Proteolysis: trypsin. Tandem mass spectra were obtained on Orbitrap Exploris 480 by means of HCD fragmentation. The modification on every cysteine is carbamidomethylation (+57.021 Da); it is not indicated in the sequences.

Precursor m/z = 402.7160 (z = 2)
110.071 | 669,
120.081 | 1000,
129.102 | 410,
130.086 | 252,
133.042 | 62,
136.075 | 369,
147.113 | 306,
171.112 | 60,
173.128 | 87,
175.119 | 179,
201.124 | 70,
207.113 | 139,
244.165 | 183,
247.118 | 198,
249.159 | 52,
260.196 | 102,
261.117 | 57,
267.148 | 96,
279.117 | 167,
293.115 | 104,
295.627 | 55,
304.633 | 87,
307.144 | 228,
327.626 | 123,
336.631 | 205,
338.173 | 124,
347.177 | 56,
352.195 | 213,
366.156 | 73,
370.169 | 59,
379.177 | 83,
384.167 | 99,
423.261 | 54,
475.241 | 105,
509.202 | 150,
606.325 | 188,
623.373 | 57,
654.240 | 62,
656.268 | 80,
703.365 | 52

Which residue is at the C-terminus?
Residue: lysine (K).

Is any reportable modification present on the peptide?
Negative.

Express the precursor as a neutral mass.
Multiplying (m/z − 1.00728) by 2 gives a neutral mass of 803.417 Da.

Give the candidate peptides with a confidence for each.
TPGFASPK
Reliability: confident, 99%
Could also be: none

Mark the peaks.
- 120.08: F immonium
- 129.10: y(1)-H2O
- 130.09: y(1)-NH3
- 147.11: y(1)
- 171.11: a(2)
- 244.17: y(2)
- 352.20: y(7)++
- 606.33: y(6)

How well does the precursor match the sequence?
m/z (calc) = 402.7162; error = -0.4 ppm.

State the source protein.
Nuclear pore complex protein Nup153 (Nup153, E9Q3G8), residues 610 to 617.